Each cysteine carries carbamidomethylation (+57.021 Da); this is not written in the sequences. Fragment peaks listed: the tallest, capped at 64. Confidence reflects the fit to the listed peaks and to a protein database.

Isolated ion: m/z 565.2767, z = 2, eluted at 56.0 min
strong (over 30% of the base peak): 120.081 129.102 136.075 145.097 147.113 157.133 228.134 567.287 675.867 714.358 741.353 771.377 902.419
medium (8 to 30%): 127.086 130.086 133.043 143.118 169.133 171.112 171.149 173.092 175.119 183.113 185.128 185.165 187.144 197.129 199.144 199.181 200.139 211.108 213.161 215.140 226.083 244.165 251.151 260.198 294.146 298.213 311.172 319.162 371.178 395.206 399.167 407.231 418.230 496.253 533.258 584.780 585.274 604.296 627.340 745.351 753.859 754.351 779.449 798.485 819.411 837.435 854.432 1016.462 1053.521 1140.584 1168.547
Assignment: LNMGFATYGR
Assignment confidence: 99%
PTMs: none
Chemical formula: C50H76N14O14S
Monoisotopic mass: 1128.5386 Da
Precursor mass error: +0.2 ppm
Bonds covered: 8 of 9
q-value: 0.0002
Order not fixed by the main ion series: Y8-G9
Identified fragments: 175.119 y1+ | 395.206 y3+ | 496.253 y4+ | 567.287 y5+ | 714.358 y6+ | 771.377 y7+ | 902.419 y8+ | 1016.462 y9+ | 228.134 b2+ | 754.351 y7-NH3+ | 211.108 b2-NH3+ | 399.167 b4-NH3+ | 200.139 a2+ | 120.081 imm F | 136.075 imm Y

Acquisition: The sample is from Dicentrarchus labrax. Sample conditions: material: blood serum. Digested with trypsin. Instrument of acquisition: Orbitrap Exploris 480.